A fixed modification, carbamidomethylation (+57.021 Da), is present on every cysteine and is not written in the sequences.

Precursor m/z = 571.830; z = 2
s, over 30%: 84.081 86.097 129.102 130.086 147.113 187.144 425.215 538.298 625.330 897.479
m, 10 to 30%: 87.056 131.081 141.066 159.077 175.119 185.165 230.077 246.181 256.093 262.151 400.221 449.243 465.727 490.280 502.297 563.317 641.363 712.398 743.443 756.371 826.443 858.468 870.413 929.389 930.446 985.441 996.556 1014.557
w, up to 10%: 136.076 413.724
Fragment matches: imm K-NH3 at 84.08, imm L/I at 86.10, imm N at 87.06, y(1)-H2O at 129.10, y(1)-NH3 at 130.09, y(1) at 147.11, y(2) at 246.18, b(4) at 400.22, b(8) 2+ at 413.72, b(9) 2+ at 449.24, y(5) at 502.30, precursor-NH3 2+ at 563.32, b(6) at 641.36, b(7) at 712.40, y(7) at 743.44, b(8) at 826.44, y(8) at 858.47, b(9) at 897.48, b(10) at 996.56, y(10) at 1014.56
Putative IDs:
1. KGVDQLANAVK - 0.99
Modifications: none
Formula: C49H87N15O16
Intensity explained: 52%
Backbone bonds with an ion: 8 of 10
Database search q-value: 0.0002
Source protein: Chaperonin GroEL (groL, D8DZI6)
Measured neutral mass: 1141.645 Da
Another precursor seems to contribute: ASDNMSIYSR, 2+, precursor 572.26. Ions: b(2) at 159.08, y(1) at 175.12, y(2) at 262.15, y(3) at 425.22, y(4) at 538.30, y(5) at 625.33, y(6) at 756.37, y(7) at 870.41, y(8) at 985.44

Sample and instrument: Sample species: Segatella baroniae B14. The sample: strain: B14; material: cells; medium: M2-B. For digestion, trypsin was used. Setup: Q Exactive HF, HCD.